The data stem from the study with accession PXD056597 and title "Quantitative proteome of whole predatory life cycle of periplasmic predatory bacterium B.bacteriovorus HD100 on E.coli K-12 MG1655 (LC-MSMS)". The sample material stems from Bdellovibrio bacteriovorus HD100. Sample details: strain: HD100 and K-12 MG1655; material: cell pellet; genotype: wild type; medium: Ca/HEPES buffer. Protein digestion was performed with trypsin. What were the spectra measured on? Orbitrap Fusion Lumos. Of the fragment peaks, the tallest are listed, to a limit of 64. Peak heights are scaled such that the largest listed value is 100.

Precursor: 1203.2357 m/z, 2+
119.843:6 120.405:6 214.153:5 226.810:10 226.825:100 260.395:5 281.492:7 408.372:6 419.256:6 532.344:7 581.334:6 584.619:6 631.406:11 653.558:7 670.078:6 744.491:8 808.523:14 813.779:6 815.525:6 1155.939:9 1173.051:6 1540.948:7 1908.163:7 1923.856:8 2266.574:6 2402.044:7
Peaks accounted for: 808.523 = y4+, 419.256 = b1+, 532.344 = b2+, 631.406 = b3+, 744.491 = b4+, 815.525 = b5+
Putative IDs:
1. (tmtpro)-NIVIATGSVPVELPFLK(tmtpro) (prob. 90%)
Chemical formula: C101[13C]14H191N21[15N]4O29
Calculated monoisotopic mass: 2404.4591 Da
Mass error: -0.9 ppm
Matched intensity: 19%
Bond coverage: 6 of 16
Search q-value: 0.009
Protein: Dihydrolipoyl dehydrogenase (lpdA, Q6MJP0)
Protein positions: 141-157
Neutral mass: 2404.457 Da
Stretches of unproven order: T6-L13, P14-K17